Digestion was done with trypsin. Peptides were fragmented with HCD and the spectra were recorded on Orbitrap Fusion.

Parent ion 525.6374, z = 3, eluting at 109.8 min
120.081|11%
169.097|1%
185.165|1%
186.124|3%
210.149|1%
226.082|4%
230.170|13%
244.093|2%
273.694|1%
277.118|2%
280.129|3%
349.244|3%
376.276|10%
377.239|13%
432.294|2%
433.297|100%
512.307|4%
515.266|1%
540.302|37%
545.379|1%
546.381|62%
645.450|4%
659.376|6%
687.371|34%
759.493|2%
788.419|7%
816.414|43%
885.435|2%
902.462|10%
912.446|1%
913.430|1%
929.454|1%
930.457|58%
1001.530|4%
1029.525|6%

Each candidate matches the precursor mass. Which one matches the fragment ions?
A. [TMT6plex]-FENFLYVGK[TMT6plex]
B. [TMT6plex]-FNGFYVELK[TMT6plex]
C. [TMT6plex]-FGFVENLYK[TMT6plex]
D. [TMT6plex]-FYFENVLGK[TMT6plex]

D, i.e. [TMT6plex]-FYFENVLGK[TMT6plex].

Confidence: near certain, 99%
Fragment assignments: 120.081: imm. F, 226.082: internal-EN-H2O, 230.170: cleaved tag, 244.093: internal-EN, 273.694: y3++, 277.118: internal-FE, 349.244: a1+, 376.276: y1+, 377.239: b1+, 433.297: y2+, 512.307: a2+, 540.302: b2+, 546.381: y3+, 645.450: y4+, 659.376: a3+, 687.371: b3+, 759.493: y5+, 788.419: a4+, 816.414: b4+, 902.462: a5+, 912.446: b5-H2O+, 913.430: b5-NH3+, 930.457: b5+, 1001.530: a6+, 1029.525: b6+